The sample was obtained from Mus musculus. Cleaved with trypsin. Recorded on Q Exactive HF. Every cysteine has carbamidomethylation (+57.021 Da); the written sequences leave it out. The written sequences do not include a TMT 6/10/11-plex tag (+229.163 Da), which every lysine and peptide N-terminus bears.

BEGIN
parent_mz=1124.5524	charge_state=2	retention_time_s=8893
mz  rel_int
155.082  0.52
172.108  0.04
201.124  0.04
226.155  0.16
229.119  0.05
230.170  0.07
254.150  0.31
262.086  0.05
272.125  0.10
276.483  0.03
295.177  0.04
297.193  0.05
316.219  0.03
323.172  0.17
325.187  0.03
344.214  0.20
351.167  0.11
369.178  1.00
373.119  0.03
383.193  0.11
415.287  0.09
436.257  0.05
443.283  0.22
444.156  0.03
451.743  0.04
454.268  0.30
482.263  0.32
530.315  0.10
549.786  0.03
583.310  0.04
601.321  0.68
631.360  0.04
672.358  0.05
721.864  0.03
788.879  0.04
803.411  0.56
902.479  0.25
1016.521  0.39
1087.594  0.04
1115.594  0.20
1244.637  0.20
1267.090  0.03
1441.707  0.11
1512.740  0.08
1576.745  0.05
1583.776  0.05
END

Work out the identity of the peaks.
155.082 PG internal; 201.124 VE-CO internal; 229.119 VE internal; 230.170 intact tag; 254.150 PGV internal; 262.086 M[Oxidation]N internal; 272.125 GDV internal; 316.219 a1; 325.187 APGV internal; 344.214 b1; 369.178 PGVD internal; 415.287 a2; 443.283 b2; 482.263 PGVDL internal; 530.315 b3; 583.310 y6-H2O; 601.321 y6; 631.360 b4; 672.358 y7; 803.411 b6; 902.479 b7; 1016.521 b8; 1087.594 a9; 1115.594 b9; 1244.637 b10; 1441.707 b12-CH4SO; 1576.745 b13

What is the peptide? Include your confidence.
NVSTGDVNVEM[Oxidation]NAAPGVDLT (99%)

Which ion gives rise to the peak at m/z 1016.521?
m/z 1016.521 represents b8, namely the first 8 residues (NVSTGDVN), charge 1+.

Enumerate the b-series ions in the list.
b1, b2, b3, b4, b6, b7, b8, b9, b10 and b13.

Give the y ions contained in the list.
y6 and y7.

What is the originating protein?
Keratin, type I cytoskeletal 10 (Krt10, P02535), residues 294 to 313 (not unique: other genes encoding it, 1).